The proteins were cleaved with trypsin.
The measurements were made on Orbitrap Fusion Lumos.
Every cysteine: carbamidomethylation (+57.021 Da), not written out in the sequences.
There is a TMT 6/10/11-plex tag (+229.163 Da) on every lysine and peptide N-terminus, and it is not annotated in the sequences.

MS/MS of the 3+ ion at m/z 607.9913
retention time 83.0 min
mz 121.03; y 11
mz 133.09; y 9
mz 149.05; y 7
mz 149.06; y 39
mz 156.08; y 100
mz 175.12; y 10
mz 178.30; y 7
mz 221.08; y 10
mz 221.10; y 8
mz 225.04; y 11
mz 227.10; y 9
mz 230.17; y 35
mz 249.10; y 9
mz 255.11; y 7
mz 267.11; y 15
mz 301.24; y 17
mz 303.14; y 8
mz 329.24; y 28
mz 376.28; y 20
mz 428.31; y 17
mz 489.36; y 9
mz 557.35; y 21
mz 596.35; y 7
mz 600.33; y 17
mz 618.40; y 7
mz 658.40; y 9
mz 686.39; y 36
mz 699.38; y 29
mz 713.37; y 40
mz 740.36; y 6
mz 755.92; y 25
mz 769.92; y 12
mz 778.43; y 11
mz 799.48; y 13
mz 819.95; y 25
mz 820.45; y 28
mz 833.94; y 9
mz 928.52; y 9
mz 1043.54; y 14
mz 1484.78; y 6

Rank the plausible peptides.
VVEELEDRPELQH, 0.99

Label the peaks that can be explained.
156.08 y1 | 713.37 b10++ | 686.39 b4 | 230.17 whole tag | 329.24 b1 | 557.35 b3 | 428.31 b2 | 600.33 b8++ | 301.24 a1 | 267.11 y2-NH3 | 1043.54 b7 | 799.48 b5 | 769.92 b11++ | 658.40 a4 | 928.52 b6 | 833.94 b12++ | 227.10 internal PE

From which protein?
Vacuolar protein sorting-associated protein 41 homolog (Vps41, Q5KU39), residues 582 to 594.